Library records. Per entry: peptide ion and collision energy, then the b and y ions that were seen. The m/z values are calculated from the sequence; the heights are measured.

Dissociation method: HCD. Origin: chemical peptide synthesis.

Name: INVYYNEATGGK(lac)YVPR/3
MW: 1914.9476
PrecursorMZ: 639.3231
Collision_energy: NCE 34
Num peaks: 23
175.119 38 y1
186.124 9 y3^2
228.134 74 b2
272.172 84 y2
327.203 34 b3
367.713 8 y5^2
371.240 31 y3
396.224 5 y6^2
424.735 3 y7^2
475.259 3 y8^2
490.266 11 b4
534.303 87 y4
653.329 7 b5
734.420 14 y5
767.372 8 b6
791.441 41 y6
848.462 100 y7
896.415 14 b7
949.510 97 y8
1020.547 26 y9
1149.590 7 y10
1263.633 7 y11
1426.696 4 y12

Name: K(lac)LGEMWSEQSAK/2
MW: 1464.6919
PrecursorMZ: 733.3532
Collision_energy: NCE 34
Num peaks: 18
147.113 14 y1
218.150 9 y2
305.182 19 y3
314.207 21 b2
371.229 27 b3
433.241 20 y4
500.271 12 b4
517.237 2 b8^2
562.283 14 y5
631.312 5 b5
649.315 41 y6
817.391 4 b6
835.394 38 y7
966.435 37 y8
1095.478 9 y9
1152.499 100 y10
1248.557 2 b10
1265.583 20 y11

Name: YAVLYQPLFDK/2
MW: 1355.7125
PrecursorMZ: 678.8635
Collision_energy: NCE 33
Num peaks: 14
147.113 7 y1
235.108 96 b2
262.140 9 y2
334.176 34 b3
409.208 20 y3
447.260 4 b4
512.279 24 y8^2
522.292 4 y4
619.345 100 y5
747.404 7 y6
910.467 47 y7
1023.551 38 y8
1122.619 18 y9
1193.656 7 y10

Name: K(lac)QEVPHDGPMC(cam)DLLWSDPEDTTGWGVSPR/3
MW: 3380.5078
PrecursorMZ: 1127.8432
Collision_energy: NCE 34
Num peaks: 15
175.119 35 y1
272.172 70 y2
329.182 49 b2
359.204 15 y3
458.225 29 b3
515.294 15 y5
557.293 13 b4
651.310 8 y12^2
758.394 10 y7
859.442 10 y8
960.490 24 y9
1075.517 10 y10
1301.612 100 y12
1503.671 24 y14
1689.750 18 y15

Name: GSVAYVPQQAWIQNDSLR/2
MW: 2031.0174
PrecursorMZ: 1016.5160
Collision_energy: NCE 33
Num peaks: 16
175.119 30 y1
244.129 15 b3
288.203 3 y2
315.166 11 b4
375.235 10 y3
478.230 6 b5
490.262 3 y4
604.305 3 y5
728.371 5 y12^2
732.363 14 y6
845.448 7 y7
1031.527 15 y8
1102.564 11 y9
1230.623 8 y10
1455.734 100 y12
1554.802 9 y13

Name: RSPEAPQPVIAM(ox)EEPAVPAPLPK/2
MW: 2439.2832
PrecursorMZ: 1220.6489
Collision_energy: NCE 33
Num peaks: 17
147.113 10 y1
244.166 100 y2
454.302 58 y4
470.236 16 b4
541.273 16 b5
622.392 91 y6
766.384 26 b7
860.422 7 b16^2
889.551 14 y9
962.505 14 b9
1075.589 28 b10
1146.627 14 b11
1422.705 9 b13
1551.747 18 b14
1719.837 10 b16
1818.906 35 b17
1986.995 10 b19

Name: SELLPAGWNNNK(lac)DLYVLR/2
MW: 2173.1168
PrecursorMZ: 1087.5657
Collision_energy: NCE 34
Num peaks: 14
175.119 49 y1
217.082 100 b2
288.203 24 y2
330.166 58 b3
387.271 14 y3
550.335 12 y4
663.419 32 y5
778.446 15 y6
866.444 17 y14^2
1092.605 12 y8
1206.648 12 y9
1320.691 13 y10
1563.791 30 y12
1731.881 46 y14

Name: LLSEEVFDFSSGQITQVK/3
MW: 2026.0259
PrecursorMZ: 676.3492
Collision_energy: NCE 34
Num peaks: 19
147.113 41 y1
227.175 37 b2
246.181 24 y2
314.207 12 b3
374.240 17 y3
443.250 4 b4
475.287 100 y4
572.293 17 b5
588.372 62 y5
671.361 28 b6
716.430 17 y6
773.452 61 y7
818.429 5 b7
860.484 77 y8
933.456 31 b8
947.516 63 y9
1094.584 20 y10
1209.611 17 y11
1356.679 12 y12

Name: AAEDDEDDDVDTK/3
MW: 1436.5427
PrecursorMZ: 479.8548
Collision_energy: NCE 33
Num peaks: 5
143.081 38 b2
147.113 100 y1
248.160 19 y2
363.187 11 y3
631.221 10 b6

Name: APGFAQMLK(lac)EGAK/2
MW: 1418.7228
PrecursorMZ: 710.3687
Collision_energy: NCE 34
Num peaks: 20
147.113 45 y1
169.097 32 b2
218.150 21 y2
226.119 48 b3
275.171 36 y3
373.187 51 b4
404.214 36 y4
444.224 15 b5
572.283 6 b6
604.330 60 y5
674.850 66 y12^2
703.323 7 b7
717.414 54 y6
816.407 6 b8
848.455 71 y7
976.513 54 y8
1047.550 100 y9
1194.619 30 y10
1251.640 83 y11
1348.693 6 y12